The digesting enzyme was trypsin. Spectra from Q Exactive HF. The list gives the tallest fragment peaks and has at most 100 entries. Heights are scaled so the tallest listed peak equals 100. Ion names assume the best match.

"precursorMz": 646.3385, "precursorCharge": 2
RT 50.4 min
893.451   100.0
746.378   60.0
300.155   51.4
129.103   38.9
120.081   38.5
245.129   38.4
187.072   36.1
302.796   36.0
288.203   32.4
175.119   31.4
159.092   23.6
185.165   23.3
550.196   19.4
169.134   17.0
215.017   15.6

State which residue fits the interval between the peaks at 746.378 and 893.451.
The gap is 147.073, which matches phenylalanine (F), residue mass 147.068.

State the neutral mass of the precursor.
It is 1290.662 Da, since (m/z − 1.00728) × 2 gives that value.

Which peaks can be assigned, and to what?
175.119 y1 +R, 288.203 y2 +L, 746.378 y7, 893.451 y8 +F, 187.072 b2 +AD, 300.155 b3 +L, 120.081 imm. F

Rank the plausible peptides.
ADLVFGSNAELR
Conf.: secure, 99%

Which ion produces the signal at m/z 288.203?
Peak m/z 288.203 -> y2: the last 2 residues (LR), charge 1+.

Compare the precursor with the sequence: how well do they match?
The expected m/z is 646.3357, making the error +4.4 ppm.

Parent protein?
Catalase-peroxidase (katG, Q7Z7W6, Aspergillus fumigatus), residues 704 to 715 (other genes whose proteins hold it: 3).

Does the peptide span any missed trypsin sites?
No site was missed.